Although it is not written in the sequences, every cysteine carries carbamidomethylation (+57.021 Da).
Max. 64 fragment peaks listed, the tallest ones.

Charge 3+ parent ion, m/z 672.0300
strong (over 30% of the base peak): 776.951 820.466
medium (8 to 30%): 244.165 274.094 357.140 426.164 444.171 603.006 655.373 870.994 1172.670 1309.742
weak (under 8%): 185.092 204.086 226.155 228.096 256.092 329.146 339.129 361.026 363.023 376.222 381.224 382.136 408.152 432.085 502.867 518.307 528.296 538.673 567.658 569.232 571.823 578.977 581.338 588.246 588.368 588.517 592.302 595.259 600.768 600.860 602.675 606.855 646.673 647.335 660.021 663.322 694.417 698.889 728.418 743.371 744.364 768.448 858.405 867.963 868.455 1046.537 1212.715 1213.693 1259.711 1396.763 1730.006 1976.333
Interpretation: GDTTSPSRPPGGPIITVHPK (90%)
Modified residues: none | Precursor error: +1.9 ppm | Bonds covered: 9 of 19 | Protein: Epididymis-specific alpha-mannosidase (MAN2B2, Q9Y2E5) | Residues: 978-997 | Species: Homo sapiens | Measured neutral mass: 2013.068 Da | Order taken from the database: G1-T3, S7-R8, P9-I14, T16-V17, P19-K20
Peak assignments: 244.17 y2, 381.22 y3, 581.34 y5, 694.42 y6, 1212.72 y12, 606.86 y12(2+), 728.42 y14(2+), 776.95 y15(2+), 820.47 y16(2+), 870.99 y17(2+), 226.16 y2-18, 768.45 y15-17(2+), 256.09 b3-18, 357.14 b4-18, 444.17 b5-18, 185.09 internal SP

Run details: The sample was taken from Homo sapiens. The study asks which proteins released by acute myeloid leukemia blasts, as soluble secretome or in extracellular vesicles such as exosomes, might mediate apoptosis resistance in the bone marrow microenvironment. This part holds Q Exactive runs of AML exosome preparations. The sample: material: exosomes (extracellular vesicles) from AML blasts; clinical group: acute myeloid leukemia; method: LC-MS/MS, Q Exactive. Proteolysis was carried out with trypsin. Fragmentation mode: HCD.